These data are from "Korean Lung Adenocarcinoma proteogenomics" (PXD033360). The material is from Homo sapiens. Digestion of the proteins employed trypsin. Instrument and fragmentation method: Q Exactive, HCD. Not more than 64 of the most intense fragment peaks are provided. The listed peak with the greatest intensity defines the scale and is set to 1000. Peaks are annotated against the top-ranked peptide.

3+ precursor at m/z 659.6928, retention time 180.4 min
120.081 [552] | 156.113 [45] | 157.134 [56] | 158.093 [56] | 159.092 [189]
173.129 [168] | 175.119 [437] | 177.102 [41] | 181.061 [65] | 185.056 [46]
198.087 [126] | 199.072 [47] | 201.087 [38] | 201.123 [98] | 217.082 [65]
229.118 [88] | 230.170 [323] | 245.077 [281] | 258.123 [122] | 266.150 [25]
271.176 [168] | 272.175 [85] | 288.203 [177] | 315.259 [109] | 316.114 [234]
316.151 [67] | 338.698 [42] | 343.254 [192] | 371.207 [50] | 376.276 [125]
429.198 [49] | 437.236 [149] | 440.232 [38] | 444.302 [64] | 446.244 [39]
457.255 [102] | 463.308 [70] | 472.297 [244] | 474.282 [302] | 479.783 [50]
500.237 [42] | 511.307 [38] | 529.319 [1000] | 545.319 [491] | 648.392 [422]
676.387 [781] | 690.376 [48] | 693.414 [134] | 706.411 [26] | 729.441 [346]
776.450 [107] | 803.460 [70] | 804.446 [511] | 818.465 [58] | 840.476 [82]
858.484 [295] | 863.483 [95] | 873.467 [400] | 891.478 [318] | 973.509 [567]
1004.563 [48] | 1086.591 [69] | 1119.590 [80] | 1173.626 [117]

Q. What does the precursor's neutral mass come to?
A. First m/z − 1.00728, then × 3: 1976.057 Da.

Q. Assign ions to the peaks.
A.
175.119  y1
288.203  y2
474.282  y3
545.319  y4
729.441  y6
858.484  y7
973.509  y8
1086.591  y9
1173.626  y10
343.254  b1
472.297  b2
529.319  b3
676.387  b4
804.446  b5
891.478  b6
1004.563  b7
1119.590  b8
158.093  y1-NH3
271.176  y2-NH3
457.255  y3-NH3
840.476  y7-H2O
511.307  b3-H2O
873.467  b6-H2O
315.259  a1
444.302  a2
648.392  a4
776.450  a5
863.483  a6
173.129  int SI-CO
201.087  int EA
201.123  int SI
217.082  int DE-CO
229.118  int ID
245.077  int DE
258.123  int AW
316.114  int DEA
316.151  int SID
371.207  int IAW
429.198  int IDEA
120.081  imm(F)
159.092  imm(W)
230.170  intact tag

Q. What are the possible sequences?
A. (+229.16)-LEGFQSIDEAIAWLR
Assignment confidence: firm